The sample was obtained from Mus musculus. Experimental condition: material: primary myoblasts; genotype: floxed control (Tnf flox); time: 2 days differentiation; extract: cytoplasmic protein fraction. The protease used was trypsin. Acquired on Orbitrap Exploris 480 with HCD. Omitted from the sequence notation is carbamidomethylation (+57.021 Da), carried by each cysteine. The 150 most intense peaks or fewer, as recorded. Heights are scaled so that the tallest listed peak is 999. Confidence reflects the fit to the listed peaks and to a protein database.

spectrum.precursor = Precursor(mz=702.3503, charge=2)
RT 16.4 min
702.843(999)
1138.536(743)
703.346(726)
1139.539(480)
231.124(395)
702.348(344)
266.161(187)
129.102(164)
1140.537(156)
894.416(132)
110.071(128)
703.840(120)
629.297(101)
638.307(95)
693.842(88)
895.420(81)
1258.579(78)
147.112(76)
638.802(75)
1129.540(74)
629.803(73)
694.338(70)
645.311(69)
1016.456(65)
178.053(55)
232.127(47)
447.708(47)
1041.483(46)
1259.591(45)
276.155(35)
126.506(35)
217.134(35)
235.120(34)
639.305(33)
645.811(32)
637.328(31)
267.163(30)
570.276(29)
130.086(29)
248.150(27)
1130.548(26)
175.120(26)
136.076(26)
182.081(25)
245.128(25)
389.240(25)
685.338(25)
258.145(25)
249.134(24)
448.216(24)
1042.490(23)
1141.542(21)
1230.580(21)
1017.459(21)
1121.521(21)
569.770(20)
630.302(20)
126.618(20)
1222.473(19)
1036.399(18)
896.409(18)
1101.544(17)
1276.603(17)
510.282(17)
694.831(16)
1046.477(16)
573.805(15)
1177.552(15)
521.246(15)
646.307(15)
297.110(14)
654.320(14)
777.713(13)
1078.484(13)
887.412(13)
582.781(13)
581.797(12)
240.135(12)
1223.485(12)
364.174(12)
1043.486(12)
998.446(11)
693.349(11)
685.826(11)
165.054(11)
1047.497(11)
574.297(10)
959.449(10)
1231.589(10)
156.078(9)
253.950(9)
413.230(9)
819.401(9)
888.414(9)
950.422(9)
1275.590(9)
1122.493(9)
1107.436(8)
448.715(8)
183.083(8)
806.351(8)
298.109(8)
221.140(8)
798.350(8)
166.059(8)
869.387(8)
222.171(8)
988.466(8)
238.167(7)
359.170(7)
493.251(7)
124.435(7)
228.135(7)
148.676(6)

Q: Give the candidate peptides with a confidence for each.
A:
* KHPFPCPTTYR, secure

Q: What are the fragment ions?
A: 110.071: imm H | 136.076: imm Y | 175.120: y1+ | 217.134: int PF-CO | 235.120: int HP | 238.167: a2+ | 245.128: int PF | 248.150: b2-H2O+ | 249.134: b2-NH3+ | 266.161: b2+ | 267.163: b2+ isotope | 447.708: y7++ | 493.251: b4-NH3+ | 510.282: b4+ | 521.246: y8++ | 569.770: y9++ | 629.297: y10-H2O++ | 629.803: y10-H2O++ isotope | 630.302: y10-H2O++ 2nd isotope | 637.328: y5+ | 638.307: y10++ | 693.349: prec-H2O++ | 693.842: prec-NH3++ | 694.338: prec-NH3++ isotope | 702.348: prec++ | 894.416: y7+ | 895.420: y7+ isotope | 1041.483: y8+ | 1042.490: y8+ isotope | 1043.486: y8+ 2nd isotope | 1121.521: y9-NH3+ | 1138.536: y9+ | 1139.539: y9+ isotope | 1140.537: y9+ 2nd isotope | 1141.542: y9+ 3rd isotope | 1258.579: y10-NH3+ | 1259.591: y10-NH3+ isotope | 1275.590: y10+

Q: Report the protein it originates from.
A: NADPH--cytochrome P450 reductase (Por, P37040), residues 358 to 368.

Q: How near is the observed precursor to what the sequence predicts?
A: The theoretical value, m/z 702.3481, yields a relative error of +3.2 ppm.

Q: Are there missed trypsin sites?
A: 1: after K1.